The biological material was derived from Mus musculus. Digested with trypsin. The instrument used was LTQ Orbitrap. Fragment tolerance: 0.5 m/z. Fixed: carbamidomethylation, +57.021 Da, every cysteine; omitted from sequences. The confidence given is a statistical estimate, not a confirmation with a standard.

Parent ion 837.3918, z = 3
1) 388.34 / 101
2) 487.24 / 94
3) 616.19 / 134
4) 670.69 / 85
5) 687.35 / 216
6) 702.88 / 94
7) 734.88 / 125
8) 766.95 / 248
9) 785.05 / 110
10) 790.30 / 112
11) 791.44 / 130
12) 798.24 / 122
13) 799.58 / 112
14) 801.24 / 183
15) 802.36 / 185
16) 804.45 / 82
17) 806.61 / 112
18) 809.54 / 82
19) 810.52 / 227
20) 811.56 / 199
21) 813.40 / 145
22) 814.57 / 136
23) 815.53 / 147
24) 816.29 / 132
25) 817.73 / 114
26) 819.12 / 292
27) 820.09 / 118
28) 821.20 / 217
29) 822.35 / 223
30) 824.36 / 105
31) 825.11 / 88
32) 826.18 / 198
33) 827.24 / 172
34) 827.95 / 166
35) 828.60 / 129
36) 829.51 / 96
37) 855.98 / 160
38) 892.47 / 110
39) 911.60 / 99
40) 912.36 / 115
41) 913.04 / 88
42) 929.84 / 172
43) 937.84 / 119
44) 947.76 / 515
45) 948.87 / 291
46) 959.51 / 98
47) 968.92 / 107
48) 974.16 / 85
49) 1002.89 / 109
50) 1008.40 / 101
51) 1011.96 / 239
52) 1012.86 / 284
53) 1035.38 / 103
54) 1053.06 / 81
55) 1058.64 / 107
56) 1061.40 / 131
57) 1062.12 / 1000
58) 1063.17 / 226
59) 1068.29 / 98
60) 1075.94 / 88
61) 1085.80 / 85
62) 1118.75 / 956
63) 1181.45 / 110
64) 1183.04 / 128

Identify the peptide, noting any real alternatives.
[Acetyl]-ACSEFSFHM[Oxidation]PSLEELAEVLQK
Match confidence: almost certain
Alternative assignments: -

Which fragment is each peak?
388.34 -> y3 | 487.24 -> y4 | 616.19 -> y5 | 687.35 -> y6 | 791.44 -> b13++ | 855.98 -> b14++ | 912.36 -> b15++ or y8-NH3 | 947.76 -> b16++ | 1008.40 -> b8 | 1058.64 -> y9 | 1062.12 -> b18++ | 1118.75 -> b19++

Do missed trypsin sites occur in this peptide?
Zero.

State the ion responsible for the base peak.
That's b18++ at m/z 1062.12, in other words the first 18 residues (ACSEFSFHMPSLEELAEV), charge 2+.